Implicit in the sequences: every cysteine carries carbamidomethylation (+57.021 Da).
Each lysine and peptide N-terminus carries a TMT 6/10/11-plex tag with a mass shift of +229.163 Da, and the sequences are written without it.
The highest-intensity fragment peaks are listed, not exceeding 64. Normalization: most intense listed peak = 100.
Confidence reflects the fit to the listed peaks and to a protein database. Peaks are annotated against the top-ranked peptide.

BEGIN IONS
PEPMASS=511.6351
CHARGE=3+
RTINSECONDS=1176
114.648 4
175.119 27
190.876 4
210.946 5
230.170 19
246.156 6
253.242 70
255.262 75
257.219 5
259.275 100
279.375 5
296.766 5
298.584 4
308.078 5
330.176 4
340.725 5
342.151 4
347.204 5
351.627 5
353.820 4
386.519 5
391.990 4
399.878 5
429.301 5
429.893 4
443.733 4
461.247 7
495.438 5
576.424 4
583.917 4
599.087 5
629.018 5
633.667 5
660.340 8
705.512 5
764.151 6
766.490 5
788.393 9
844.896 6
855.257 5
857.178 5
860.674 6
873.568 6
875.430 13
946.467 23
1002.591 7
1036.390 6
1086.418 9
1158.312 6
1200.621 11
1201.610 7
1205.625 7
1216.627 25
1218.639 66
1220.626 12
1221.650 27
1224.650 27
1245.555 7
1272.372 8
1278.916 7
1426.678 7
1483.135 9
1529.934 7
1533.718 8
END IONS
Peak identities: 175.12 [y1], 246.16 [y2], 347.20 [y3], 461.25 [y4], 660.34 [y6], 788.39 [y7], 875.43 [y8], 946.47 [y9], 873.57 [b4], 330.18 [y3-NH3], 230.17 [cleaved tag]
Possible identities: {"KASQAQNTAR": "90%"}
Modified residues: only the fixed ones | Chemical formula: C58[13C]8H115N19[15N]2O20 | Calculated mass: 1531.8836 Da | Precursor mass error: -0.1 ppm | Intensity explained: 16% | Cleavages seen: 8 of 9 | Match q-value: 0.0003 | Protein's organism: Mytilus galloprovincialis | Neutral mass: 1531.883 Da | Order not shown by the fragments: A5-Q6

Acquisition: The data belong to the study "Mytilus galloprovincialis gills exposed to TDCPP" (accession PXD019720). Sample from Mytilus galloprovincialis. Conditions of this sample: run type: fraction series; material: gills; mixed conditions: control, solvent control (acetone) and TDCPP 10 µg/L at 7 and 28 days; extract: high pH reversed-phase peptide fraction; fraction: fraction 6. Digestion was done with trypsin. The instrument used was LTQ Orbitrap Elite.